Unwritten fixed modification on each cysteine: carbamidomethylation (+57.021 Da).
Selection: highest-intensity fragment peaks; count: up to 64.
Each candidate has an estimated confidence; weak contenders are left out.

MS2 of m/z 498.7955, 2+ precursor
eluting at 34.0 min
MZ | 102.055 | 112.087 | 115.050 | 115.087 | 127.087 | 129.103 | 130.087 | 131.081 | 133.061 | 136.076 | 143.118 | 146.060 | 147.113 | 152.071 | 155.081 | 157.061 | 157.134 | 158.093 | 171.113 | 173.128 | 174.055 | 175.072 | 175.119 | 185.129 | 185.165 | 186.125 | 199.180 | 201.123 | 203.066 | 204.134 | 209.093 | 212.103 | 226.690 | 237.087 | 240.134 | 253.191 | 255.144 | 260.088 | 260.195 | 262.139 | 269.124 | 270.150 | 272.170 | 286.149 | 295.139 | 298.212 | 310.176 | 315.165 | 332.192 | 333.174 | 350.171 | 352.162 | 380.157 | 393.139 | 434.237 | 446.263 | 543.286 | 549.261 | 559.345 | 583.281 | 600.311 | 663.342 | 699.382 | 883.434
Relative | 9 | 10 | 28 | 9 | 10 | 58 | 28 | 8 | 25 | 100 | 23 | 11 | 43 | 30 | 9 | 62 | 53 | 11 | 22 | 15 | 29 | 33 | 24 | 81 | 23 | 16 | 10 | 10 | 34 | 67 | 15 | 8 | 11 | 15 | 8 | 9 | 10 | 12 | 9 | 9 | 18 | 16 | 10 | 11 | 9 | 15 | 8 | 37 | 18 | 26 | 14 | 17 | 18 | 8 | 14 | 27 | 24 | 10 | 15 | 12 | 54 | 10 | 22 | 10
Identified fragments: 129.103: y1-H2O | 130.087: y1-NH3 | 147.113: y1 | 157.134: a2 | 185.129: b2 | 186.125: y2-H2O | 204.134: y2 | 269.124: internal GPN | 298.212: b3 | 315.165: y4-NH3 | 332.192: y4 | 543.286: y6 | 583.281: y7-NH3 | 600.311: y7 | 699.382: y8
Sequence: LALVGPNGAGK
Probability: 0.99
Elemental formula: C44H77N13O13; Theoretical neutral mass: 995.5764 Da; Precursor mass error: +0.1 ppm; Matched intensity: 38%; Backbone bonds with an ion: 7 of 10; Measured neutral mass: 995.576 Da; Order not shown by the fragments: L1-A2, P6-N7, G8-A9

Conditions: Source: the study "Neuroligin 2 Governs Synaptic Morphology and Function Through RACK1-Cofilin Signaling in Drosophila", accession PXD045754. Material from Drosophila melanogaster was analysed. The study asks how Drosophila Neuroligin 2 (DNlg2) controls F-actin assembly at the neuromuscular junction. Mass spectrometry was used to find DNlg2-interacting proteins. One experiment used GFP-Trap pull-down of EGFP-tagged DNlg2 against a GFP-only control. The other used GST pull-downs of the extracellular and intracellular DNlg2 fragments incubated with adult fly head lysate. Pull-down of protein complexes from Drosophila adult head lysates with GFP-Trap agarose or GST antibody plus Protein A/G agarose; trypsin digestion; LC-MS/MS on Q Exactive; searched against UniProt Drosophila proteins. Sample details: extract: affinity pull-down. The proteins were cleaved with trypsin. Acquired on Q Exactive with HCD.